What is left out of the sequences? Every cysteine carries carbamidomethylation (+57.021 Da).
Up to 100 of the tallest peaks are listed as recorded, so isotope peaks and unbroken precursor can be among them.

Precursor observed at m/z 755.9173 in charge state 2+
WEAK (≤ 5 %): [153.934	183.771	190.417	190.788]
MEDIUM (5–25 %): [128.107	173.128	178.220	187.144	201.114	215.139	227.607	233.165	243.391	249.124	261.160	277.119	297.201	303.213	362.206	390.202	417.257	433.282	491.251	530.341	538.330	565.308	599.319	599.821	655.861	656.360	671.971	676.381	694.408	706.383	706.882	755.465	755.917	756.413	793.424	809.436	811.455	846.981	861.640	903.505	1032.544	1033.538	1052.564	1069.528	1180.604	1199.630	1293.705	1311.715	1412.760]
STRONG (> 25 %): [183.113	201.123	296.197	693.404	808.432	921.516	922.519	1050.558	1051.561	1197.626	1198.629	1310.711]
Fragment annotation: y2 303.213 | y3 417.257 | y4 530.341 | y5 693.404 | y6 808.432 | y7 921.516 | y8 1050.558 | y9 1197.626 | y9++ 599.319 | y10 1310.711 | y10++ 655.861 | y11++ 706.383 | b2 201.123 | y5-NH3 676.381 | y7-H2O 903.505 | y8-H2O 1032.544 | y9-NH3 1180.604 | b2-H2O 183.113 | b3-H2O 296.197 | a2 173.128 | parent++ 755.917 | TL-CO internal 187.144 | TL internal 215.139 | LF-CO internal 233.165 | FE-CO internal 249.124 | LF internal 261.160 | FE internal 277.119 | TLF internal 362.206 | LFE internal 390.202 | TLFE internal 491.251 | b3-H2O isotope 297.201 | y9++ isotope 599.821 | y10++ isotope 656.360 | y5 isotope 694.408 | y11++ isotope 706.882 | parent++ isotope 756.413 | y6 isotope 809.436 | y7 isotope 922.519 | y8-H2O isotope 1033.538 | y8 isotope 1051.561 | y8 2nd isotope 1052.564 | y9 isotope 1198.629 | y9 2nd isotope 1199.630 | y10 isotope 1311.715
Putative peptide: VTLFELDYLNRK, probability 99%
Chemical formula: C70H111N17O20 | Monoisotopic mass: 1509.8191 Da | Mass error: +0.6 ppm | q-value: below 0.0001 | Source protein: Hypothetical lipoprotein (Fjoh_2892, A5FFU8) | Protein positions: 141-152 | Protein's organism: Flavobacterium johnsoniae | Order not shown by the fragments: R11-K12

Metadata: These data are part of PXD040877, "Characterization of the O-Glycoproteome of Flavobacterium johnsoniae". The sample derives from Flavobacterium johnsoniae UW101. The sample: strain: UW101; extract: SDS-PAGE gel bands, trypsin digest. Protease for the digest: trypsin. The mass spectrometer was Orbitrap Fusion Lumos.